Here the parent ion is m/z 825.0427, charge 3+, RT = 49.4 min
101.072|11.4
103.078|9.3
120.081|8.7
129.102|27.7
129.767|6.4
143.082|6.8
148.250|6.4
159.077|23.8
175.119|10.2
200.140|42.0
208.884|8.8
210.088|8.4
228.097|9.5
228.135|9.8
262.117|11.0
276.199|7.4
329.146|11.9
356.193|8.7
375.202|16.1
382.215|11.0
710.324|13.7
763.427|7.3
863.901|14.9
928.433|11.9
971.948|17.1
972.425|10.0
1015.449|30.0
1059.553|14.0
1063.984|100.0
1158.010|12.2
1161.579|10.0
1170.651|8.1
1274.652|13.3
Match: ASSTPSSETQEEFVDDFRVGER
Conf.: 90%
Monoisotopic mass: 2472.1041 Da
Explained intensity: 54%
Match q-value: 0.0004
Species: Homo sapiens
Precursor neutral mass: 2472.106 Da
Order not shown by the fragments: A1-S2, S3-T4, T9-D16, F17-E21
Peak assignments:
imm(Q) 101.07
imm(F) 120.08
b2+ 159.08
y1+ 175.12
b3-H2O+ 228.10
b4-H2O+ 329.15
y6++ 382.22
y6+ 763.43
y14++ 863.90
y15++ 928.43
y16++ 971.95
y17++ 1015.45
y18++ 1063.98
y20++ 1158.01

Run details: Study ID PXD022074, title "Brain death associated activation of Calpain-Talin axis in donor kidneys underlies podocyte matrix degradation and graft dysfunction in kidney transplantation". The sample under study is from Homo sapiens. Experimental condition: run type: fraction series; material: kidney cortex biopsy, pooled; fraction: gel slice 06. The proteins were cleaved with trypsin. The data come from Q Exactive HF.